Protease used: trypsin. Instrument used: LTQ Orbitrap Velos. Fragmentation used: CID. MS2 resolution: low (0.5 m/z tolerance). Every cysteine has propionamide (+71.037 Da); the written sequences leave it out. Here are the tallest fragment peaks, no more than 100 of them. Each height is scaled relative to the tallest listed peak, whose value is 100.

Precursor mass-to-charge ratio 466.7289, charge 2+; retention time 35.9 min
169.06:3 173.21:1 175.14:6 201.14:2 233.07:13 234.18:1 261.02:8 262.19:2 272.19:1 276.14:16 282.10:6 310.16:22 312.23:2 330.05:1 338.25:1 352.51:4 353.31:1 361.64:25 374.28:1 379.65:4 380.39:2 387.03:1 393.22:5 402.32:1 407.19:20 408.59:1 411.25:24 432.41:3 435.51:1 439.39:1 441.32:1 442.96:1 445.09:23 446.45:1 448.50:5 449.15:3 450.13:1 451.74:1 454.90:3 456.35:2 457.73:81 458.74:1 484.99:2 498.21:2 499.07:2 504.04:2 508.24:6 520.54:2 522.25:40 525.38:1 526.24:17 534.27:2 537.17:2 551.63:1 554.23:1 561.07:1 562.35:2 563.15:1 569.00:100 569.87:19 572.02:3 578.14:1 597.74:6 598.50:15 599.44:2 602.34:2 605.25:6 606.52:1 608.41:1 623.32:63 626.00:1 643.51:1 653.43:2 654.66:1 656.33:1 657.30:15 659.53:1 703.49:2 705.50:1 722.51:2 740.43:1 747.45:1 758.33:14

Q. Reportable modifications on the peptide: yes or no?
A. Yes, modified as follows: cyclisation to pyroglutamate on the N-terminus.

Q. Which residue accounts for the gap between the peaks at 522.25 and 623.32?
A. A residue mass of 101.05, that of threonine (T), matches the observed gap of 101.07.

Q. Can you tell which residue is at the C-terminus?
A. R = arginine.

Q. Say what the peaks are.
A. y1 = 175.14 | y2 = 276.14 | y3 = 407.19 | y4 = 522.25 | y5 = 623.32 | y5^2+ = 312.23 | y6^2+ = 361.64 | b3 = 310.16 | b4 = 411.25 | b5 = 526.24 | b6 = 657.30 | b7 = 758.33 | y5-H2O = 605.25 | b4-H2O = 393.22 | b5-H2O = 508.24 | a3 = 282.10 | p-H2O^2+ = 457.73

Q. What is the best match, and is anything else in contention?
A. [Gln->pyro-Glu]-QVVTDMTR
Est. probability: 99%

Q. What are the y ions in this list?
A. y1, y2, y3, y4, y5 and y6.

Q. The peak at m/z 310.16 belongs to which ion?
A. What appears at m/z 310.16 is b3, namely the first 3 residues (QVV), charge 1+.